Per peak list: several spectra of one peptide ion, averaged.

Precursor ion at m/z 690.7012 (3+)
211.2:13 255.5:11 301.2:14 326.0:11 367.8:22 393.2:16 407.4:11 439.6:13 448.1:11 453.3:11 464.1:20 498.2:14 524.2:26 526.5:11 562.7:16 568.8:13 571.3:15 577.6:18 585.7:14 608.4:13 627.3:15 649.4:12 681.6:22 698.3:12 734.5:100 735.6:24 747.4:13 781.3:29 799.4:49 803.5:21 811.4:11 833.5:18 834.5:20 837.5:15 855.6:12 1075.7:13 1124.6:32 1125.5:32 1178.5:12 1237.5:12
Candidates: {"YHYYATPVELVPLL[Label:13C(6)]EEK": "high"}
Monoisotopic mass: 2069.0817 Da
Share of listed intensity explained: 54%
Protein: Uncharacterized tRNA/rRNA methyltransferase LasT (lasT, P37005)
Location: 85-101
Peak assignments:
mz,ion
524.2,y4
734.5,y6
367.8,y6++
1075.7,y9
301.2,b2
464.1,b3
627.3,b4
698.3,b5
799.4,b6
498.2,b8++
1124.6,b9
562.7,b9++
1237.5,b10
781.3,b6-H2O
833.5,y7 or b14++
735.6,y6 M+1

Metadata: Sample origin: Escherichia coli. Ions fragmented via HCD. Fragment masses are of low resolution, good to about 0.5 m/z.